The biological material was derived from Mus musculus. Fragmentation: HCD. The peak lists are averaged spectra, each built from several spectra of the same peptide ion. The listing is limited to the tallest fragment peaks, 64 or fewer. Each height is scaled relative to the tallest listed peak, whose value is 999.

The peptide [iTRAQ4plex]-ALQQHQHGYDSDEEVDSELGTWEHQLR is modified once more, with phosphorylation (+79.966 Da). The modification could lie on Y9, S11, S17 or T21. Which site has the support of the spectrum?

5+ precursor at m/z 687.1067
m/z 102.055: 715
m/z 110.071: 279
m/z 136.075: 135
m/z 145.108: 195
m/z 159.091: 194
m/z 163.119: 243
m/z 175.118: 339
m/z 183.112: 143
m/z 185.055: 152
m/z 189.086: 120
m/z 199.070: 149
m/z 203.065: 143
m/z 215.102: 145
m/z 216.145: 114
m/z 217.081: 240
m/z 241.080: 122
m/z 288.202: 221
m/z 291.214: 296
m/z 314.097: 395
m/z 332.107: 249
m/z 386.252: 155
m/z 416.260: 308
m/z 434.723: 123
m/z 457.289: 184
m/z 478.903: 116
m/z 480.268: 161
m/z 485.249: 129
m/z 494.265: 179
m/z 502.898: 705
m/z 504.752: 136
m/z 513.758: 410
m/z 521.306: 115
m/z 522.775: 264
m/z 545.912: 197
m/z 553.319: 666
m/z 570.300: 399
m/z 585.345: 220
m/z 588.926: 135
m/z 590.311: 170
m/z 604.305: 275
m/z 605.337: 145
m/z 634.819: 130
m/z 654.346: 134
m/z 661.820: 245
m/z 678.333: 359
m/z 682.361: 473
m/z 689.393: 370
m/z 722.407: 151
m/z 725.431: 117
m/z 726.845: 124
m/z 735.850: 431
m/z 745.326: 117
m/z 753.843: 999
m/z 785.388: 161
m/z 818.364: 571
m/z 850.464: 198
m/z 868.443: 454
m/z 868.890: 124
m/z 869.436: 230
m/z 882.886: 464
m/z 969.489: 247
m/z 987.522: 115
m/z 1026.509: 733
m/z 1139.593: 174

The ion evidence from b(9)++ at 604.305 and b(10)++ at 661.820 matches a modified S11 and not a modification on Y9. Looking at y(11)++ at 678.333, y(12)++ at 735.850 and y(13)++ at 785.388, the match is with S11, not with S17. Agreement with y(9)++ at 570.300, y(11)++ at 678.333 and y(12)++ at 735.850 is found for S11 but not for T21. The modification is assigned to S11: [iTRAQ4plex]-ALQQHQHGYDS[Phospho]DEEVDSELGTWEHQLR.

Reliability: 99%
What each peak is:
175.12 → y(1)+
288.20 → y(2)+
416.26 → y(3)+
553.32 → y(4)+
682.36 → y(5)+
868.44 → y(6)+
434.72 → y(6)++
969.49 → y(7)+
485.25 → y(7)++
1026.51 → y(8)+
513.76 → y(8)++
1139.59 → y(9)+
570.30 → y(9)++
634.82 → y(10)++
678.33 → y(11)++
735.85 → y(12)++
785.39 → y(13)++
216.15 → b(1)+
457.29 → b(3)+
585.35 → b(4)+
722.41 → b(5)+
850.46 → b(6)+
987.52 → b(7)+
494.27 → b(7)++
522.78 → b(8)++
604.31 → b(9)++
661.82 → b(10)++
745.33 → b(11)++
504.75 → y(8)-H2O++
726.85 → y(12)-H2O++
753.84 → b(12)-H3PO4++
818.36 → b(13)-H3PO4++
882.89 → b(14)-H3PO4++
185.06 → int DS-H2O
189.09 → int SE-CO
199.07 → int SE-H2O
203.07 → int DS
215.10 → int VD
217.08 → int SE
314.10 → int DSE-H2O
332.11 → int DSE
102.06 → E immonium
110.07 → H immonium
136.08 → Y immonium
159.09 → W immonium
145.11 → whole tag
869.44 → y(6)+ M+1